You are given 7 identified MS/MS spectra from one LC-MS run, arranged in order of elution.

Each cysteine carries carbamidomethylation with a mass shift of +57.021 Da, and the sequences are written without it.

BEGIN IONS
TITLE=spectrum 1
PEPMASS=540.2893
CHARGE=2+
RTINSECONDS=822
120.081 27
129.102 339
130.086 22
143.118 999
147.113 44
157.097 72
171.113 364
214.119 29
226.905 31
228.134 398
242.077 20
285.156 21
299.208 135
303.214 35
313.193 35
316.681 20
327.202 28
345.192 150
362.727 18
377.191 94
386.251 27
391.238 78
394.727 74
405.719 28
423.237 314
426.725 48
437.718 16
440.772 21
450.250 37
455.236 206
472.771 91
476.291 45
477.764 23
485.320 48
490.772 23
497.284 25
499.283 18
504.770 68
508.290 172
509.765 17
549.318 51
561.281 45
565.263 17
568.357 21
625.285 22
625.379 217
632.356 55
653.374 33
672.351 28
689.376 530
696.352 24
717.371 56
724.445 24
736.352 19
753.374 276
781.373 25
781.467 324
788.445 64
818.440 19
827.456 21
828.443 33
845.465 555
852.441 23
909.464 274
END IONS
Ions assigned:
mz,ion
147.113,y1
303.214,y2
450.250,y3
549.318,y4
696.352,y5
753.374,y6
377.191,y6^2
852.441,y7
426.725,y7^2
909.464,y8
455.236,y8^2
504.770,y9^2
171.113,b2
228.134,b3
327.202,b4
129.102,y1-H2O
130.086,y1-NH3
386.251,y3-CH4SO
485.320,y4-CH4SO
632.356,y5-CH4SO
689.376,y6-CH4SO
736.352,y6-NH3
345.192,y6-CH4SO^2
788.445,y7-CH4SO
394.727,y7-CH4SO^2
845.465,y8-CH4SO
423.237,y8-CH4SO^2
472.771,y9-CH4SO^2
143.118,a2
299.208,a4
508.290,precursor-CH4SO^2
157.097,int. VG
214.119,int. GVG
Candidates, best first:
1. AVGVGM(+15.99)VM(+15.99)RK (0.99)
Formula: C44H82N14O13S2
Precursor error: +1.2 ppm

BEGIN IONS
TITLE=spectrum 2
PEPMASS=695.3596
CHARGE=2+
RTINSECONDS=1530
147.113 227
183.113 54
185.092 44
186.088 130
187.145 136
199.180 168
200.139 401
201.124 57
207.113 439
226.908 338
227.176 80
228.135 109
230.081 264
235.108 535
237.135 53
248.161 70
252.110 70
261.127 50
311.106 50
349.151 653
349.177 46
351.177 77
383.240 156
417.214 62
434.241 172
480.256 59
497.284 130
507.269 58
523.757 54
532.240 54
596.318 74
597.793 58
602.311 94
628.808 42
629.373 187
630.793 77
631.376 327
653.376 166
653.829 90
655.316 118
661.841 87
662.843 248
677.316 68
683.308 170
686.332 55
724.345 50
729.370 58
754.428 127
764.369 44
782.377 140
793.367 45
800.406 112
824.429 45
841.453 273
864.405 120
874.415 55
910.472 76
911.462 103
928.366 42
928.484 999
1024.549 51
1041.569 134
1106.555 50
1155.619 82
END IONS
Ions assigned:
mz,ion
147.113,y1
383.240,y3
497.284,y4
653.376,y6
754.428,y7
841.453,y8
928.484,y9
1041.569,y10
1155.619,y11
235.108,b2
349.151,b3
480.256,y4-NH3
824.429,y8-NH3
910.472,y9-H2O
911.462,y9-NH3
1024.549,y10-NH3
532.240,b5-NH3
207.113,a2
183.113,int. IS-H2O
186.088,int. AN
200.139,int. NI-CO
201.124,int. IS
228.135,int. NI
237.135,int. HV
252.110,int. NH
351.177,int. VNH
Candidates, best first:
1. YANISSTGVNHVK (0.99)
Formula: C60H96N18O20
Precursor error: -0.1 ppm

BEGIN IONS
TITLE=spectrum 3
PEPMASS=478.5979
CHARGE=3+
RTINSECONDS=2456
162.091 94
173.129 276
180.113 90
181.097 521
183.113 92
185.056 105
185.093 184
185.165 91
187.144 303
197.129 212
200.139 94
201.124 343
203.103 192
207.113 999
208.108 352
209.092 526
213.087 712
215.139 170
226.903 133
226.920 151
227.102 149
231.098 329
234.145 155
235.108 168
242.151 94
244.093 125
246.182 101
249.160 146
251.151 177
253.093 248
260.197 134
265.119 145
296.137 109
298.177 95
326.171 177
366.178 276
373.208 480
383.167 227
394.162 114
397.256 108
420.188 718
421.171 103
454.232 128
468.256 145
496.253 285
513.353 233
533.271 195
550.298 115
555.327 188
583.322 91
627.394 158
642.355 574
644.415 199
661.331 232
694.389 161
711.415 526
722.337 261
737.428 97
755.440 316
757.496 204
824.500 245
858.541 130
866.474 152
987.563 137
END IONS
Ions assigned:
mz,ion
260.197,y2
397.256,y3
555.327,y5
642.355,y6
755.440,y7
737.428,y7-H2O
866.474,y8-NH3
208.108,b2-H2O
209.092,b2-NH3
420.188,b4-H2O
421.171,b4-NH3
533.271,b5-H2O
661.331,b6-H2O
296.137,int. GTH
326.171,int. PDI
383.167,int. SGTH
454.232,int. PDIQ
Candidates, best first:
1. QPPDIQLSGTHIK (0.90)
Formula: C63H104N18O20
Precursor error: +3.1 ppm

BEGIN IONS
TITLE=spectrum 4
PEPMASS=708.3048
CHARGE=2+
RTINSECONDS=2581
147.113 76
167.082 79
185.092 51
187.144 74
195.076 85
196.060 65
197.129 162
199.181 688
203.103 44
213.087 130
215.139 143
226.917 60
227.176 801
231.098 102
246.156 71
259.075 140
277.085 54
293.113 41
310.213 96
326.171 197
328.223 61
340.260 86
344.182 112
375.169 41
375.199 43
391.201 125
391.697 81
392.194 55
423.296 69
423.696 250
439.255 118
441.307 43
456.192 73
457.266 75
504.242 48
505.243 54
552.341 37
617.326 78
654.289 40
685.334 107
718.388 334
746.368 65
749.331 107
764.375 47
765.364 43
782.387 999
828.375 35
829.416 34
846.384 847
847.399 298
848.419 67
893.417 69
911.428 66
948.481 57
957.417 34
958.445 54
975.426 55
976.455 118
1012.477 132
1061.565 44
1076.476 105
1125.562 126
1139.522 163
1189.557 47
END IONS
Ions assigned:
mz,ion
246.156,y2
375.199,y3
504.242,y4
617.326,y5
746.368,y6
976.455,y8
1139.522,y9
277.085,b2
958.445,y8-H2O
213.087,b2-CH4SO
259.075,b2-H2O
Candidates, best first:
1. EM(+15.99)YETELEEAR (0.90)
Formula: C58H90N14O25S
Precursor error: +2.0 ppm

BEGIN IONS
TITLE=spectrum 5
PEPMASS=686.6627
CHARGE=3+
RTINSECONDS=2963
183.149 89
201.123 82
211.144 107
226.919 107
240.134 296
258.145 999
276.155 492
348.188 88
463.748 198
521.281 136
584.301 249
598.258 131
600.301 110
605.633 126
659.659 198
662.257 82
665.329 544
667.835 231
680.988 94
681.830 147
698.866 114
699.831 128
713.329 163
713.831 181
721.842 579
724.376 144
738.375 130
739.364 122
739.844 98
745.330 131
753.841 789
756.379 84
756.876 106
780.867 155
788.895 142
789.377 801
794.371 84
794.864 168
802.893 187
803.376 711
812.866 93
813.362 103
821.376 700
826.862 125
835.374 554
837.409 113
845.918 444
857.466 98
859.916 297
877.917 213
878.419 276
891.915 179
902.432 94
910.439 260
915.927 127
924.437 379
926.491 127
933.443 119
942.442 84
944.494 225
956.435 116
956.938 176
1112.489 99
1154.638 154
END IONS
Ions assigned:
mz,ion
276.155,y2
698.866,y11^2
756.379,y12^2
605.633,y14^3
662.257,b5
753.841,b12^2
835.374,b13^2
891.915,b14^2
956.435,b15^2
258.145,y2-H2O
598.258,b5-CH4SO
745.330,b12-NH3^2
826.862,b13-NH3^2
665.329,precursor-CH4SO^3
680.988,precursor-NH3^3
756.876,y12^2 iso1
956.938,b15^2 iso1
Candidates, best first:
1. QDM(+15.99)RDLNERFANYIEK (0.90)
Formula: C87H136N26O30S
Precursor error: +1.3 ppm

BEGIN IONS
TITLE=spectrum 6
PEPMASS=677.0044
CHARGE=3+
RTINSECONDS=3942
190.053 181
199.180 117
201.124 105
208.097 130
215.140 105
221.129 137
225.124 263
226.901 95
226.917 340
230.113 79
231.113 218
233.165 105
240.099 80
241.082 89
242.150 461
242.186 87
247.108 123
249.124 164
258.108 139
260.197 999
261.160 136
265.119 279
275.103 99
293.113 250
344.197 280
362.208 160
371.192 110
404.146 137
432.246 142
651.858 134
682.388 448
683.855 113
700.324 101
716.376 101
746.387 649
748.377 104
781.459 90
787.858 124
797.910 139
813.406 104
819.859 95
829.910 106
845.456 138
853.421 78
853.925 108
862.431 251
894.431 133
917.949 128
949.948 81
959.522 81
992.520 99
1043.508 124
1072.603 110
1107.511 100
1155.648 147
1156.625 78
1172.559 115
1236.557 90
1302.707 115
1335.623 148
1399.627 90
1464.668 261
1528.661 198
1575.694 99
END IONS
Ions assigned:
mz,ion
260.197,y2
432.246,y4
959.522,y8
1072.603,y9
683.855,y11^2
748.377,y12^2
829.910,y13^2
894.431,y14^2
242.150,b2
371.192,b3
242.186,y2-H2O
1302.707,y11-CH4SO
651.858,y11-CH4SO^2
716.376,y12-CH4SO^2
797.910,y13-CH4SO^2
862.431,y14-CH4SO^2
949.948,y15-NH3^2
225.124,b2-NH3
Candidates, best first:
1. IQEYEFM(+15.99)IERLEGDIK (0.99)
Formula: C90H141N21O30S
Precursor error: +2.0 ppm

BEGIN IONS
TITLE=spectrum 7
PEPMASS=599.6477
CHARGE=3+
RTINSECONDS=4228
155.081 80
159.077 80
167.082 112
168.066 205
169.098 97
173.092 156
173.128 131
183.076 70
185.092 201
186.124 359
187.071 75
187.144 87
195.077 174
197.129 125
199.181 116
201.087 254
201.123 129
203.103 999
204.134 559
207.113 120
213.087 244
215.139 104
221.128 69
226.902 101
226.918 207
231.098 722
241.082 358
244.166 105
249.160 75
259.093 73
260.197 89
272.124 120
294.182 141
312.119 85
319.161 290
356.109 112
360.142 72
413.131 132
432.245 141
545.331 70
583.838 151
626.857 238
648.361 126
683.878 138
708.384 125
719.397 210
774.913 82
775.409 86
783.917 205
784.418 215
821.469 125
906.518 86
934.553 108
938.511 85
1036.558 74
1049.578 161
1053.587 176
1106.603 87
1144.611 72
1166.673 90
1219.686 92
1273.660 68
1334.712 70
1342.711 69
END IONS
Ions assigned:
mz,ion
294.182,y2
906.518,y8
1053.587,y9
1166.673,y10
583.838,y10^2
648.361,y11^2
683.878,y12^2
719.397,y13^2
783.917,y14^2
231.098,b2
360.142,b3
1036.558,y9-NH3
774.913,y14-H2O^2
775.409,y14-NH3^2
213.087,b2-H2O
203.103,a2
272.124,int. EAA
784.418,y14^2 iso1
Candidates, best first:
1. TEEAAELFVRAANTFK (0.99)
Formula: C80H125N21O26
Precursor error: +6.0 ppm

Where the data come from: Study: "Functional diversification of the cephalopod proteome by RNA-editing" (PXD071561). In terms of species, the sample is from Doryteuthis pealeii. The study examines how extensive ADAR-mediated RNA editing in the squid Doryteuthis pealeii diversifies its proteome. Recoded peptides were measured by quantitative proteomics, together with acetylation, ADP-ribosylation and ubiquitin enrichments and matching abundance runs, to assess effects on protein stability, localization, modifications and activity. The protease here was trypsin. Note that the data were acquired on Orbitrap Exploris 480 with HCD fragmentation.